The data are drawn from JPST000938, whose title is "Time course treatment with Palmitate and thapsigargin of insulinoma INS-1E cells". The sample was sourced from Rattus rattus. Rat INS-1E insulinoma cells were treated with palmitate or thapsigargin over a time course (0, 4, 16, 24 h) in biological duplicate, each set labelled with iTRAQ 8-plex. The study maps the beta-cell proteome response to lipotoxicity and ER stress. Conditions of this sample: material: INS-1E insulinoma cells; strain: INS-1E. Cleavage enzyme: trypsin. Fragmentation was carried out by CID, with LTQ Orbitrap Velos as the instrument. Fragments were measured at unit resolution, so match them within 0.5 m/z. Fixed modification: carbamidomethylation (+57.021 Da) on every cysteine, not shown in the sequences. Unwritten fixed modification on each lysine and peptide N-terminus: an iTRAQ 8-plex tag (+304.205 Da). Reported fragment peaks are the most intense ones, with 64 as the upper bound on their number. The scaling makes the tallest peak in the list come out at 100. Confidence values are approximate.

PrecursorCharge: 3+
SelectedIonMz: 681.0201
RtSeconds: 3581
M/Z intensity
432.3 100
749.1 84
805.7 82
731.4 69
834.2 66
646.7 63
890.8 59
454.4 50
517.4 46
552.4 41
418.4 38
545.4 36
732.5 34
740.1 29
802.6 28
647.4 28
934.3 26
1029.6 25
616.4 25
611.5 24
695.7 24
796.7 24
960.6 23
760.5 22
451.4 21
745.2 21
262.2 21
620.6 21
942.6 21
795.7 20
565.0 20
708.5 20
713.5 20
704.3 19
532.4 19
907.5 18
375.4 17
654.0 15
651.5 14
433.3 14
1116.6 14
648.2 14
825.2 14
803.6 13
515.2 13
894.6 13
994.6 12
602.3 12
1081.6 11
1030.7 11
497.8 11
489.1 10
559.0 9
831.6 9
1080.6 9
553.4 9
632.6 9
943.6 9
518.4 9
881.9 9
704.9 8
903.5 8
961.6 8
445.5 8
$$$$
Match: LVENM[Oxidation]SSGTADALGLSR (near certain)
Molecular formula: C77[13C]7H145N24[15N]O31S
Cleavages seen: 15 of 16
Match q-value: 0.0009
Precursor neutral mass: 2040.038 Da
Order not fixed by the main ion series: E3-N4
Annotated peaks:
432.3 → y4
749.1 → b12 2+
805.7 → b13 2+
731.4 → y7
834.2 → b14 2+
890.8 → b15 2+
454.4 → b5 2+
517.4 → b2
418.4 → b1
545.4 → y5
732.5 → y7 M+1
740.1 → b12-H2O 2+
802.6 → y8
934.3 → b16 2+
1029.6 → y11-H2O
616.4 → y6
611.5 → b9-H2O 2+
796.7 → b13-H2O 2+
960.6 → y10
760.5 → b4
262.2 → y2
620.6 → b9 2+
713.5 → b11 2+ or y7-H2O
907.5 → b5
375.4 → y3
433.3 → y4 M+1
825.2 → b14-H2O 2+
803.6 → y8 M+1
994.6 → b6
1081.6 → b7
1030.7 → y11-H2O M+1
518.4 → b2 M+1
903.5 → y9
961.6 → y10 M+1